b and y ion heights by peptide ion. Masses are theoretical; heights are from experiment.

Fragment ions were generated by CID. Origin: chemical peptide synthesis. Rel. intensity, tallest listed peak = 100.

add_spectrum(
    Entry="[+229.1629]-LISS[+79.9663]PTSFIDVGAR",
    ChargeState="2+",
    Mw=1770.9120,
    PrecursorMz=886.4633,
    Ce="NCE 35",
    mz_values=np.array([303.178, 343.254, 402.246, 456.338, 517.273, 543.370, 615.282, 630.357, 658.798, 710.369, 715.340, 777.425, 807.422, 864.457, 908.469, 995.501, 1062.558, 1142.570, 1229.556, 1255.654, 1316.588, 1370.681, 1429.672, 1469.749, 1597.808]),
    intensity_values=np.array([3, 21, 48, 29, 9, 17, 4, 11, 19, 5, 11, 12, 14, 63, 2, 2, 100, 2, 3, 22, 8, 31, 8, 5, 4]),
    ann=["y3", "b1", "y4", "b2", "y5", "b3", "y11²⁺", "y6", "y12²⁺", "b4", "y13²⁺", "y7", "b5", "y8", "b6", "b7", "y10", "b8", "y11", "b9", "y12", "b10", "y13", "b11", "b13"]
)

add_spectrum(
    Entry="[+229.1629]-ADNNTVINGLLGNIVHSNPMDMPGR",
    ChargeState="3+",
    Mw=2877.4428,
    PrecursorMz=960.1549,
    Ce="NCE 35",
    mz_values=np.array([329.193, 353.654, 416.234, 460.234, 530.277, 571.247, 575.261, 620.782, 644.320, 677.324, 706.301, 734.345, 745.368, 762.856, 803.354, 844.436, 875.940, 904.451, 917.397, 938.018, 981.534, 1004.429, 1018.014, 1038.555, 1067.548, 1071.563, 1087.082, 1118.072, 1128.585, 1141.488, 1152.602, 1175.094, 1210.115, 1232.115, 1240.556, 1241.669, 1275.636, 1289.629, 1352.673, 1353.640, 1354.753, 1411.774, 1467.683, 1524.705, 1525.817, 1637.789, 1638.901, 1737.970]),
    intensity_values=np.array([8, 1, 6, 52, 2, 8, 3, 2, 4, 6, 3, 3, 8, 6, 32, 37, 1, 5, 19, 22, 12, 38, 2, 30, 1, 10, 2, 1, 12, 38, 4, 1, 100, 6, 32, 31, 18, 2, 3, 5, 13, 3, 3, 11, 9, 4, 10, 9]),
    ann=["y3", "y6²⁺", "b2", "y4", "b3", "y10²⁺", "y5", "y11²⁺", "b4", "y12²⁺", "y6", "y13²⁺", "b5", "y14²⁺", "y7", "b6", "y16²⁺", "y17²⁺", "y8", "b16²⁺", "b17²⁺", "y9", "y19²⁺", "b18²⁺", "y20²⁺", "b8", "b19²⁺", "y21²⁺", "b9", "y10", "b20²⁺", "y22²⁺", "b21²⁺", "y23²⁺", "y11", "b10", "b22²⁺", "y24²⁺", "b24²⁺", "y12", "b11", "b12", "y13", "y14", "b13", "y15", "b14", "b15"]
)

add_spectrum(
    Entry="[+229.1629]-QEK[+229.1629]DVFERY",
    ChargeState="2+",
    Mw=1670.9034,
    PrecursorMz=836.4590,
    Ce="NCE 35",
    mz_values=np.array([338.182, 358.229, 467.225, 480.282, 487.271, 529.816, 593.327, 603.350, 614.293, 657.848, 667.871, 713.362, 745.922, 844.529, 959.556, 1058.625, 1185.646, 1205.693, 1314.689, 1334.736]),
    intensity_values=np.array([8, 3, 2, 10, 7, 4, 7, 4, 4, 3, 12, 100, 78, 3, 89, 4, 10, 3, 5, 16]),
    ann=["y2", "b1", "y3", "b4²⁺", "b2", "b5²⁺", "y7²⁺", "b6²⁺", "y4", "y8²⁺", "b7²⁺", "y5", "b8²⁺", "b3", "b4", "b5", "y7", "b6", "y8", "b7"]
)

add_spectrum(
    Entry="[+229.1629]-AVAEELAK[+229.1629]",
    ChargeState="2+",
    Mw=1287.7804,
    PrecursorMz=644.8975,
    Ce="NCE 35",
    mz_values=np.array([301.207, 376.276, 400.276, 447.313, 471.313, 560.397, 600.355, 689.440, 729.398, 818.482, 842.482, 889.519, 913.519, 988.588]),
    intensity_values=np.array([65, 56, 69, 61, 39, 68, 57, 56, 75, 48, 51, 100, 39, 53]),
    ann=["b1", "y1", "b2", "y2", "b3", "y3", "b4", "y4", "b5", "y5", "b6", "y6", "b7", "y7"]
)

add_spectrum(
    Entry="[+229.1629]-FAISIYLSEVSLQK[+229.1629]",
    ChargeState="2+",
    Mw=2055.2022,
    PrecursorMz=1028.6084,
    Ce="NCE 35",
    mz_values=np.array([376.276, 377.239, 448.276, 504.334, 561.360, 617.418, 648.392, 704.450, 748.432, 761.476, 803.519, 804.974, 924.539, 932.561, 1019.593, 1037.623, 1124.655, 1132.677, 1253.698, 1295.741, 1352.766, 1408.825, 1439.798, 1495.857, 1552.882, 1608.941, 1679.978, 1680.941]),
    intensity_values=np.array([43, 33, 51, 22, 53, 26, 64, 58, 3, 55, 46, 13, 88, 27, 83, 29, 18, 57, 21, 100, 33, 26, 10, 65, 2, 16, 24, 29]),
    ann=["y1", "b1", "b2", "y2", "b3", "y3", "b4", "y4", "y11²⁺", "b5", "y5", "y12²⁺", "b6", "y6", "y7", "b7", "b8", "y8", "b9", "y9", "b10", "y10", "b11", "y11", "b12", "y12", "y13", "b13"]
)

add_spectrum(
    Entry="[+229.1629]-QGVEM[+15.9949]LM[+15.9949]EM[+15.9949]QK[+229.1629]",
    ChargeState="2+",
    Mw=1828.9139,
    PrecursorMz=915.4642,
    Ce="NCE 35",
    mz_values=np.array([358.229, 376.276, 415.250, 504.334, 514.319, 643.361, 651.370, 780.412, 790.397, 903.481, 927.448, 1040.532, 1050.516, 1179.559, 1187.567, 1316.610, 1326.594, 1454.653, 1472.700]),
    intensity_values=np.array([50, 38, 25, 25, 75, 100, 38, 38, 38, 12, 12, 12, 12, 25, 25, 25, 12, 12, 25]),
    ann=["b1", "y1", "b2", "y2", "b3", "b4", "y3", "y4", "b5", "b6", "y5", "y6", "b7", "b8", "y7", "y8", "b9", "b10", "y10"]
)

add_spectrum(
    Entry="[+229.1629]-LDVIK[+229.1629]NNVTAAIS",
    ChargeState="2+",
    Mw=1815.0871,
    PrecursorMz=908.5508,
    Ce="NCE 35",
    mz_values=np.array([343.254, 458.281, 557.350, 571.371, 628.392, 630.380, 670.434, 677.927, 728.450, 737.427, 763.969, 789.410, 799.488, 856.030, 1027.692, 1141.734, 1146.668, 1259.752, 1354.846, 1358.820, 1473.847]),
    intensity_values=np.array([3, 11, 4, 6, 13, 1, 5, 14, 18, 1, 38, 1, 100, 87, 4, 2, 5, 3, 2, 4, 2]),
    ann=["b1", "b2", "b3", "b6²⁺", "b7²⁺", "y10²⁺", "b4", "b8²⁺", "b9²⁺", "y12²⁺", "b10²⁺", "y8", "b11²⁺", "b12²⁺", "b5", "b6", "y9", "y10", "b8", "y11", "y12"]
)